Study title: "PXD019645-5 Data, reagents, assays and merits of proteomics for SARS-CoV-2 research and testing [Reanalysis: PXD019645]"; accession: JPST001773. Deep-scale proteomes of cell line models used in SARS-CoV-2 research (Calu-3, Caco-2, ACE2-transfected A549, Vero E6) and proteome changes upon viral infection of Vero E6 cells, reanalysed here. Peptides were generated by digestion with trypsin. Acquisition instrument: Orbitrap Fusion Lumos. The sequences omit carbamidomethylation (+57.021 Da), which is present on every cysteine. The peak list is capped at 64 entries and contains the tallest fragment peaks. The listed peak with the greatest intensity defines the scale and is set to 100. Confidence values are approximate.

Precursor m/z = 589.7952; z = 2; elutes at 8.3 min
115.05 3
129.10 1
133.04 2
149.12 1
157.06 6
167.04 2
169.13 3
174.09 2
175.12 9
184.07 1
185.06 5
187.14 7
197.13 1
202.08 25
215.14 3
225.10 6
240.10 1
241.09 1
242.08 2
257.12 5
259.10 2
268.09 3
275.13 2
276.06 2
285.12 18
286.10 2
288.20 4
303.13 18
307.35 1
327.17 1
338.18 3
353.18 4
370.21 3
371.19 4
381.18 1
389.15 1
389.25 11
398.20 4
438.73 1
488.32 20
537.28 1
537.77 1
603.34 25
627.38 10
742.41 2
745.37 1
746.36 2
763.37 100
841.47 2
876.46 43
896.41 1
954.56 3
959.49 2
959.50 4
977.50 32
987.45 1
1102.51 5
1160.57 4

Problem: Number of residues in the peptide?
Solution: Length: 10 residues.

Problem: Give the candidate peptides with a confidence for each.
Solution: SNTLCDVTLR (high)

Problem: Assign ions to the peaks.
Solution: y1 (175.12), y2 (288.20), y3 (389.25), y4 (488.32), y5 (603.34), y6 (763.37), y7 (876.46), y7 2+ (438.73), y8 (977.50), b2 (202.08), b3 (303.13), y6-H2O (745.37), y8-H2O (959.50), y9-H2O 2+ (537.28), y9-NH3 2+ (537.77), b2-H2O (184.07), b2-NH3 (185.06), b3-H2O (285.12), b3-NH3 (286.10), b4-H2O (398.20), a2 (174.09), a3 (275.13), TL-CO internal (187.14), TL-H2O internal (197.13), TL internal (215.14), CD internal (276.06), LCD internal (389.15), Imm-C(cam) (133.04)

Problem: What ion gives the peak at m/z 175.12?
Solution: The ion observed at m/z 175.12 is y1. It represents the last residue (R), charge 1+.

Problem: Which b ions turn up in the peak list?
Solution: b2 and b3.